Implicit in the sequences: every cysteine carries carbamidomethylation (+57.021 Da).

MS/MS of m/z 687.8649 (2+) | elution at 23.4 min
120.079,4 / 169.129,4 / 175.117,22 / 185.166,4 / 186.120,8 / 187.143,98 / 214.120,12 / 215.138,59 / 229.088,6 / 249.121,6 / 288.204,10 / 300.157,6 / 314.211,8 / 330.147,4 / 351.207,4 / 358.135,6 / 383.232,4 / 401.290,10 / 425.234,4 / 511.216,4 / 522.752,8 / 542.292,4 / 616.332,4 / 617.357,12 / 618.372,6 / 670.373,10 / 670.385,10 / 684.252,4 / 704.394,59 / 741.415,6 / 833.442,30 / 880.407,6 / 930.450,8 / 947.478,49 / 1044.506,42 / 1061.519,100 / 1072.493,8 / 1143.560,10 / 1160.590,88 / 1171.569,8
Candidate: TIVNNESSEIIR
Reliability: confident
Theoretical neutral mass: 1373.7151 Da | Protein's organism: Cicer arietinum | Measured neutral mass: 1373.715 Da
Fragment ions:
ion	m/z
y1	175.12
a2	187.14
internal VN	214.12
b2	215.14
y2	288.20
b3	314.21
internal NNE	358.14
y3	401.29
y9-17^2	522.75
b5	542.29
y5	617.36
y6	704.39
y7	833.44
y8-17	930.45
y8	947.48
y9-17	1044.51
y9	1061.52
y10-17	1143.56
y10	1160.59

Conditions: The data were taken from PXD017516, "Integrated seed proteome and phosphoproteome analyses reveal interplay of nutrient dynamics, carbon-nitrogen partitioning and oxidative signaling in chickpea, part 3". Species sampled: Cicer arietinum. Recorded for this sample: material: seed; extract: TiO2 phosphopeptide enrichment. The protease here was trypsin. Instrument = TripleTOF 6600.